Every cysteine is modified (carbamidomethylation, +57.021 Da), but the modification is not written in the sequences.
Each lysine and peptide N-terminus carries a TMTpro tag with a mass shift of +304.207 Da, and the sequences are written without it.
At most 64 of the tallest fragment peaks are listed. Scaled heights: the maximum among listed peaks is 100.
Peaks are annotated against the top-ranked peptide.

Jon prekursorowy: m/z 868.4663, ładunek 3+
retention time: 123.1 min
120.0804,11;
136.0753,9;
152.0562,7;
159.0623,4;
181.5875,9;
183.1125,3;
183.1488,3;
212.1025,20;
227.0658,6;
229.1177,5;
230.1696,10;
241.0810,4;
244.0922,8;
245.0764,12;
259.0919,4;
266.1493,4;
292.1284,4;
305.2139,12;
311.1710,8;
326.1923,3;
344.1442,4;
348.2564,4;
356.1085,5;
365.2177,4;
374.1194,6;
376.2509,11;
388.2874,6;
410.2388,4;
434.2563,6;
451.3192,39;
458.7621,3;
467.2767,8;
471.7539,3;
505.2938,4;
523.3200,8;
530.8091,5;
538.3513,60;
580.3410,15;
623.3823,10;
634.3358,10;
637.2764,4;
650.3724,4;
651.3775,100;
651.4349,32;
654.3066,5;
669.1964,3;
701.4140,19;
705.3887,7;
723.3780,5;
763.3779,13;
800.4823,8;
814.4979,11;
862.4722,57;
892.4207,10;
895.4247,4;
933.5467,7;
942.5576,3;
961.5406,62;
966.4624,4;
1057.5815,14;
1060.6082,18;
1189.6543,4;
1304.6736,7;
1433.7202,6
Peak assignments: y(1) +K = 451.3192; y(2) +S = 538.3513; y(3) +L = 651.4349; y(4) +Y = 814.4979; y(5) +Q = 942.5576; y(6) +D = 1057.5815; b(1) +A = 376.2509; b(2) +F = 523.3200; b(3) +G = 580.3410; b(4) +A = 651.3775; b(6) +PN = 862.4722; b(7) +V = 961.5406; b(8) +V = 1060.6082; b(9) +E = 1189.6543; b(10) +D = 1304.6736; b(11) +E = 1433.7202; a(1) = 348.2564; a(4) = 623.3823; a(7) = 933.5467; internal PN = 212.1025; internal ED-H2O = 227.0658; internal VE = 229.1177; internal DQ = 244.0922; internal ED = 245.0764; internal QY = 292.1284; internal PNV = 311.1710; internal VED = 344.1442; internal EDE-H2O = 356.1085; internal EDE = 374.1194; internal PNVV = 410.2388; internal PNVVED = 654.3066; immonium F = 120.0804; immonium Y = 136.0753; intact tag = 305.2139
Assignment: AFGAPNVVEDEIDQYLSK
Est. probability: 99%
Could also be: n/a
Modified residues: only the fixed ones; Precursor error: -0.2 ppm; From protein: Nuclear protein localization protein 4 homolog (Nploc4, P60670); Neutral mass: 2602.377 Da

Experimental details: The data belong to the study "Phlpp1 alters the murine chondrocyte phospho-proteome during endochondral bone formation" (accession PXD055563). Sample from Mus musculus. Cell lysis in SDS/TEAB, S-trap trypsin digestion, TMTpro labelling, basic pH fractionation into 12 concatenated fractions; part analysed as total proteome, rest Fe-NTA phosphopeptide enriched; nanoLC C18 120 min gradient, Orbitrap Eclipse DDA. Experimental condition: material: chondrocytes; extract: phosphopeptide enriched (Fe-NTA); fraction: 01. The proteins underwent trypsin digestion.